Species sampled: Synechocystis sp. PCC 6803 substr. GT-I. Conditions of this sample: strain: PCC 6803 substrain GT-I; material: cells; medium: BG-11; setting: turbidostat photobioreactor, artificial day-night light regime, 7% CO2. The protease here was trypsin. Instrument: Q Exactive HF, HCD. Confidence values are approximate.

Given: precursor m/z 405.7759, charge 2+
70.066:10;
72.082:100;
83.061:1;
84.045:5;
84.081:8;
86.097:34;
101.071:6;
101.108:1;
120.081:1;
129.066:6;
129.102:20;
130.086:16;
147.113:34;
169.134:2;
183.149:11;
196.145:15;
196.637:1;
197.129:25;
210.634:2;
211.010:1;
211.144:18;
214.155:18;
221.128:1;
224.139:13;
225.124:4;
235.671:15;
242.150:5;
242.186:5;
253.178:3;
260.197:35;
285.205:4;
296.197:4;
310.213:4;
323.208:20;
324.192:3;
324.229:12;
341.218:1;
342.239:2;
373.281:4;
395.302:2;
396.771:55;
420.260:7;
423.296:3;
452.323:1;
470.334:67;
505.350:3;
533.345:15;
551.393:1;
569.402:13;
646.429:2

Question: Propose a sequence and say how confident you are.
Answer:
* QIVPILK - 0.99

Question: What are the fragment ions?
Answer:
* 70.066 = immonium P
* 72.082 = immonium V
* 84.045 = immonium Q-17
* 84.081 = immonium K-17
* 86.097 = immonium L/I
* 101.071 = a1
* 101.108 = immonium K
* 129.102 = y1-18
* 130.086 = y1-17
* 147.113 = y1
* 169.134 = int(VP-28)
* 183.149 = int(PI-28)
* 197.129 = int(VP)
* 211.144 = int(PI)
* 214.155 = a2
* 224.139 = b2-18
* 225.124 = b2-17
* 235.671 = y4^2+
* 242.150 = b2
* 242.186 = y2-18
* 260.197 = y2
* 285.205 = y5^2+
* 310.213 = int(IVP)
* 323.208 = b3-18
* 324.192 = b3-17
* 324.229 = int(PIL)
* 341.218 = b3
* 373.281 = y3
* 396.771 = precursor-18^2+
* 420.260 = b4-18
* 423.296 = int(IVPI)
* 452.323 = y4-18
* 470.334 = y4
* 533.345 = b5-18
* 569.402 = y5
* 646.429 = b6-18

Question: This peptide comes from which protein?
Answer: Fructose-bisphosphate aldolase class 1 (fda, P74309), residues 101 to 107.